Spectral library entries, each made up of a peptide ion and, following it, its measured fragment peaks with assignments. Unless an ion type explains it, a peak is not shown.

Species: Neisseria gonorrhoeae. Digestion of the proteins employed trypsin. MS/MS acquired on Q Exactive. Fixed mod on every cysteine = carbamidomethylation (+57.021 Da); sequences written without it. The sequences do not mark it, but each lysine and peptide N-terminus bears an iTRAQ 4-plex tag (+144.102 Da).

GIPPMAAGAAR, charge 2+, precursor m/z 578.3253
145.109	4	tag ion
158.092	1	y1-NH3
174.136	13	a1
175.119	7	y1
195.113	1	PP internal
200.104	1	AAG internal
202.131	37	b1
229.100	4	PM internal
229.129	2	y2-NH3
271.140	2	AAGA internal
287.220	21	a2
300.138	5	PMA internal
315.215	14	b2
326.152	3	PPM internal
371.174	3	PMAA internal
374.216	3	y4
397.190	6	PPMA internal
412.268	1	b3
445.252	6	y5
468.227	3	PPMAA internal
499.235	2	PMAAGA internal
516.289	16	y6
525.246	2	PPMAAG internal
640.358	2	b5
647.328	13	y7
727.354	3	y8-NH3
744.382	55	y8
824.411	12	y9-NH3
841.434	100	y9
954.518	5	y10
Chance of being right: 99%

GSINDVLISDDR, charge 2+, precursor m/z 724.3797
145.109	52	tag ion
158.093	11	y1-NH3
174.136	17	a1
175.119	77	y1
202.130	21	b1
261.167	16	a2
273.120	9	y2-NH3
289.162	34	b2
290.146	65	y2
374.251	19	a3
402.250	20	b3
492.207	12	y4
516.288	22	b4
605.291	12	y5
631.316	100	b5
718.363	32	y6
730.385	44	b6
817.444	56	y7
843.475	16	b7
932.480	11	y8
1046.511	42	y9
1159.596	11	y10
1246.628	10	y11
Chance of being right: 99%

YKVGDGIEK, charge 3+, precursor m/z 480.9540
145.109	27	tag ion
290.689	9	b2^2+
291.216	46	y1
308.174	6	b1
402.248	19	y2-H2O
420.258	28	y2
533.346	4	y3
544.319	7	KVGD internal
552.376	16	a2
580.372	6	b2
590.364	41	y4
651.445	22	a3
679.442	7	b3
705.389	8	y5
736.461	10	b4
762.412	19	y6
851.491	68	b5
861.481	12	y7
880.510	18	a6
908.509	30	b6
1133.681	15	y8
1440.840	100	prec
Chance of being right: 99%

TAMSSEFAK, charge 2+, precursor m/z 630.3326
120.081	5	imm F
145.109	30	tag ion
218.162	25	a1
246.158	19	b1
289.200	5	a2
291.215	66	y1
317.195	22	b2
362.252	39	y2
420.239	12	a3
448.233	15	b3
509.321	35	y3
517.255	9	b4-H2O
535.266	8	b4
604.288	4	b5-H2O
620.348	4	y4-H2O
622.304	5	b5
638.366	15	y4
725.397	23	y5
733.328	5	b6-H2O
751.340	13	b6
794.418	2	y6-H2O
812.428	39	y6
898.415	8	b7
943.471	21	y7
1014.508	30	y8
1259.649	100	prec
Chance of being right: 99%